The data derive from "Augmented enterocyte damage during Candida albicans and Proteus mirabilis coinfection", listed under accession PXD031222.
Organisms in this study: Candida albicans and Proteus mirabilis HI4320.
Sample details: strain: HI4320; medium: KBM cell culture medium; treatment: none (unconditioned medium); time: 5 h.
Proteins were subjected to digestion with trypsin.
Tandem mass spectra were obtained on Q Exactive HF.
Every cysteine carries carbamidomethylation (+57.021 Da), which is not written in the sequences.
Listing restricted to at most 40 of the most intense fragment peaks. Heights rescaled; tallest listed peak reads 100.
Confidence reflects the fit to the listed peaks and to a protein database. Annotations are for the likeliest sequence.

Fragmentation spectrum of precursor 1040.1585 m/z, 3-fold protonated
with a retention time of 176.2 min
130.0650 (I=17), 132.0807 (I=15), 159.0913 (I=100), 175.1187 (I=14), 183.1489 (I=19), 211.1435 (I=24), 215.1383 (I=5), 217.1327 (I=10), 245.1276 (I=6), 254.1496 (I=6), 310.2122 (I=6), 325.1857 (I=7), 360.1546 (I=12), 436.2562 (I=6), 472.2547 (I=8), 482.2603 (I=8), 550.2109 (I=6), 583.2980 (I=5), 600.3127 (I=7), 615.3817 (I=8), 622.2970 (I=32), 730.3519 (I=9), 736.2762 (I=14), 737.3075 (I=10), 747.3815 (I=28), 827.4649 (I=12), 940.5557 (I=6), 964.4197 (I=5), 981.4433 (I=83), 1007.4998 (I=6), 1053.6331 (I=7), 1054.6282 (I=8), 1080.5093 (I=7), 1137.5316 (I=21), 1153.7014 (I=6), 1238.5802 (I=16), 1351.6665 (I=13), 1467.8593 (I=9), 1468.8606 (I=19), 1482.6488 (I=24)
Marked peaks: 175.1187 y1 +R; 622.2970 y6; 981.4433 y9 +PFD; 1080.5093 y10 +V; 1137.5316 y11 +G; 1238.5802 y12 +T; 1351.6665 y13 +I; 245.1276 b2 +FP; 472.2547 b4 +LN; 747.3815 b6 +FQ; 1007.4998 b8 +PY; 1482.6488 b13; 964.4197 y9-17; 730.3519 b6-17; 217.1327 a2; 183.1489 int PL-28; 211.1435 int PL; 215.1383 int IT; 254.1496 int GVP; 325.1857 int PLN; 360.1546 int PFD; 550.2109 int PYSSD; 600.3127 int PLNFQ; 159.0913 imm(W)
Shortlist:
* FPLNFQPYSSDADWVITGVPFDMATSGR | high
Modifications: none
Elemental formula: C143H204N34O43S
Error: -0.2 ppm
Protein: Agmatinase (speB, B4F1A3)
Measured neutral mass: 3117.454 Da